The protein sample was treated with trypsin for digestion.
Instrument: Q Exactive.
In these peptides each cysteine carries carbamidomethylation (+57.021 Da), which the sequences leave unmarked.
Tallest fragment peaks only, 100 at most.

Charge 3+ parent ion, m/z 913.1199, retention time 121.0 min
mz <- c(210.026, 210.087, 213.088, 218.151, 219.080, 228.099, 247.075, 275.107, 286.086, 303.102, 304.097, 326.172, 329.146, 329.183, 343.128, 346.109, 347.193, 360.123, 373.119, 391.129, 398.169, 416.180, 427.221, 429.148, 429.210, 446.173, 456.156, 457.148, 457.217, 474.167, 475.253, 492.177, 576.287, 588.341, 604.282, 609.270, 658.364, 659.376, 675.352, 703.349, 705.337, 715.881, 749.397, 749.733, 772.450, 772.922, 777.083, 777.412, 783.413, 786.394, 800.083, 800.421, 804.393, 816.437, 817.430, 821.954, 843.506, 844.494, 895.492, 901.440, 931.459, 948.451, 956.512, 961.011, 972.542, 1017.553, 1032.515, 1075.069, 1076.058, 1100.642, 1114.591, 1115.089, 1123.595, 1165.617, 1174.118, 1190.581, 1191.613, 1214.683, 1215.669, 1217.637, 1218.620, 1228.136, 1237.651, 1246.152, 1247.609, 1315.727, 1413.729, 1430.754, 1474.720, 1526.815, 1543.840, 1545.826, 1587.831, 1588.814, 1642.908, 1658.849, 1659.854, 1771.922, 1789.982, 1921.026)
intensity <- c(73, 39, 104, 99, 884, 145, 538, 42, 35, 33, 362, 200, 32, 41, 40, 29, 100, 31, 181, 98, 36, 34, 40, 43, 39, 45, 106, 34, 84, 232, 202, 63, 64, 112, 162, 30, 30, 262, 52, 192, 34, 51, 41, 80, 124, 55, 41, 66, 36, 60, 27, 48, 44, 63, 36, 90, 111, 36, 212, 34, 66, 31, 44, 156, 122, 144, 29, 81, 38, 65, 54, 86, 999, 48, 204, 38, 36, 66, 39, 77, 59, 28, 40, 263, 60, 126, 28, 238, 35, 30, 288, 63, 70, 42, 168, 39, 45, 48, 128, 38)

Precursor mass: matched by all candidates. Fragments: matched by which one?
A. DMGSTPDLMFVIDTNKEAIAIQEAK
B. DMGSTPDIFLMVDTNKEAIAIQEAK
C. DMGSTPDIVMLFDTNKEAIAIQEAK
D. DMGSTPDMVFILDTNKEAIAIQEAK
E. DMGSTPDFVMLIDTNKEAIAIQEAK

A (DMGSTPDLMFVIDTNKEAIAIQEAK).

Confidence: almost certain
Ion assignments: 213.088: internal-PD, 218.151: y2, 219.080: a2, 247.075: b2, 286.086: b3-H2O, 304.097: b3, 326.172: internal-PDL, 329.146: internal-QEA, 329.183: y3-H2O, 347.193: y3, 373.119: b4-H2O, 391.129: b4, 427.221: internal-TPDL, 457.217: internal-PDLM, 474.167: b5-H2O, 475.253: y4, 492.177: b5, 588.341: y5, 604.282: internal-PDLMF, 658.364: y12++, 659.376: y6, 703.349: internal-PDLMFV, 715.881: y13++, 772.450: y7, 821.954: y15++, 843.506: y8, 895.492: y16++, 961.011: y17++, 972.542: y9, 1017.553: y18++, 1075.069: y19++, 1100.642: y10, 1114.591: y20-H2O++, 1115.089: y20-NH3++, 1123.595: y20++, 1165.617: y21-NH3++, 1174.118: y21++, 1214.683: y11, 1217.637: y22++, 1246.152: y23++, 1315.727: y12, 1413.729: y13-NH3, 1430.754: y13, 1526.815: y14-NH3, 1543.840: y14, 1642.908: y15, 1789.982: y16, 1921.026: y17